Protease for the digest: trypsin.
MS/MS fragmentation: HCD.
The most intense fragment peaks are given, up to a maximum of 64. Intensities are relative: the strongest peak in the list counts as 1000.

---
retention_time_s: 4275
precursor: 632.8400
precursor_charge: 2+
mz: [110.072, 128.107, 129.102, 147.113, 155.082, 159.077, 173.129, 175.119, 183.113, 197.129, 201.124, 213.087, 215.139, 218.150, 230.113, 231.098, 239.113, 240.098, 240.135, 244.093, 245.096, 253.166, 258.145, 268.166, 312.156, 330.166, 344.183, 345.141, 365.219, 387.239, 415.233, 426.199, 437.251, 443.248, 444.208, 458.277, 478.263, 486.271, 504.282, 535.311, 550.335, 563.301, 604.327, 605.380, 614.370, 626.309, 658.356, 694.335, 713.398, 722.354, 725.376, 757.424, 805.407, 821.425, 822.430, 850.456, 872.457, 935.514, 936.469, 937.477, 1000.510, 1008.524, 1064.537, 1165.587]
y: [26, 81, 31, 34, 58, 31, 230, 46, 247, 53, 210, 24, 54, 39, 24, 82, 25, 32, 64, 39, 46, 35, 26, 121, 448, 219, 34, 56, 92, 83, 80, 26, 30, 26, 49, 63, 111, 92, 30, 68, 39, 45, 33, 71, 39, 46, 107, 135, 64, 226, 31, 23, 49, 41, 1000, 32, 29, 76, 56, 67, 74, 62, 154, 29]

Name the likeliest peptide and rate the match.
VTEIPVC(cam)YRK
Match confidence: very high
Lower-ranked matches: none in contention

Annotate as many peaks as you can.
  147.11 y1
  626.31 y4
  725.38 y5
  822.43 y6
  935.51 y7
  201.12 b2
  330.17 b3
  443.25 b4
  129.10 y1-H2O
  805.41 y6-NH3
  183.11 b2-H2O
  312.16 b3-H2O
  173.13 a2
  197.13 int. PV
  213.09 int. TE-H2O
  231.10 int. TE
  344.18 int. TEI

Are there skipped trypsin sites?
1, C-terminal to R9.

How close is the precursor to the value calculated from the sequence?
Error +0.7 ppm vs. calculated m/z 632.8395.